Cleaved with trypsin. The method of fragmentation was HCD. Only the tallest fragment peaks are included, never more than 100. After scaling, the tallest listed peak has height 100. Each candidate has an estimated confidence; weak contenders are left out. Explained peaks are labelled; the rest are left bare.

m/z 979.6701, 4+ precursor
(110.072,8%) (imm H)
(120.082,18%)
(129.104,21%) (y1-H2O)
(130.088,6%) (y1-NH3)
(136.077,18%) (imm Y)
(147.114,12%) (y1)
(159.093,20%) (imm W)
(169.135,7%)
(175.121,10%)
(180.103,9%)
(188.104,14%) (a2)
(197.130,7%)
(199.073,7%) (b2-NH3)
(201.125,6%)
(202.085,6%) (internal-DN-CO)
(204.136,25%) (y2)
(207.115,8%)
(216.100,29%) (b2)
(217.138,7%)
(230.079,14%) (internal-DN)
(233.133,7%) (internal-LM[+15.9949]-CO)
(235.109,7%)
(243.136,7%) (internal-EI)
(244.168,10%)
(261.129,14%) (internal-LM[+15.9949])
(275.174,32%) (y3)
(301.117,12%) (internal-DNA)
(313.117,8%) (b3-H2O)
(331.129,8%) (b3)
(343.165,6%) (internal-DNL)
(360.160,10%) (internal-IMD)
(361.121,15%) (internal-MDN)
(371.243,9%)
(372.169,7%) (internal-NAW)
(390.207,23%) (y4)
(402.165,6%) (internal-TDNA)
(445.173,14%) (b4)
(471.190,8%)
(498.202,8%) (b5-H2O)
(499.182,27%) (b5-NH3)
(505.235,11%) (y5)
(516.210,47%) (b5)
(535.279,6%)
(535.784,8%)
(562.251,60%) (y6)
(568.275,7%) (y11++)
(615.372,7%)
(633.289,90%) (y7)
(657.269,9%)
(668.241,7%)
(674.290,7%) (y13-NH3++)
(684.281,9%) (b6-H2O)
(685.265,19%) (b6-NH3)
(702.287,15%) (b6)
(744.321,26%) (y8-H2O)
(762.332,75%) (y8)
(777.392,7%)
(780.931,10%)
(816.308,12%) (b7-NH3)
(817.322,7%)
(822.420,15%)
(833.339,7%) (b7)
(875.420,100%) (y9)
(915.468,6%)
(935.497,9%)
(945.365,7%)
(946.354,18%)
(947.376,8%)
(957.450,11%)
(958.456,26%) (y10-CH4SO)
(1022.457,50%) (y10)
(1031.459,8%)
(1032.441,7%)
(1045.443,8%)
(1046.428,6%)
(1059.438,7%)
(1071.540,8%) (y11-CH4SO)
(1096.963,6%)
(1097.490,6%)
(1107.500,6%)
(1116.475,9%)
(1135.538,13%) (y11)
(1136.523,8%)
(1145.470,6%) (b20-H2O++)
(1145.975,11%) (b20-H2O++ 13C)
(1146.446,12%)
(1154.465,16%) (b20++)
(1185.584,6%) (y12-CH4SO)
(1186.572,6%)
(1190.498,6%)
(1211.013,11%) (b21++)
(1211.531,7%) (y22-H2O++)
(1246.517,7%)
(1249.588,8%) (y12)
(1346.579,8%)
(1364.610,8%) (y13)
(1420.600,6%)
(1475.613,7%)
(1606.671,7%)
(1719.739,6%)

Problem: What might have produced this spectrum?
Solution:
#1 NTDNAWMETEAVNYHDETGEIMDNLM[+15.9949]LEAGDDAGK 0.99

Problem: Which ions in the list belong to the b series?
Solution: b2, b3, b4, b5, b6, b7, b20 and b21.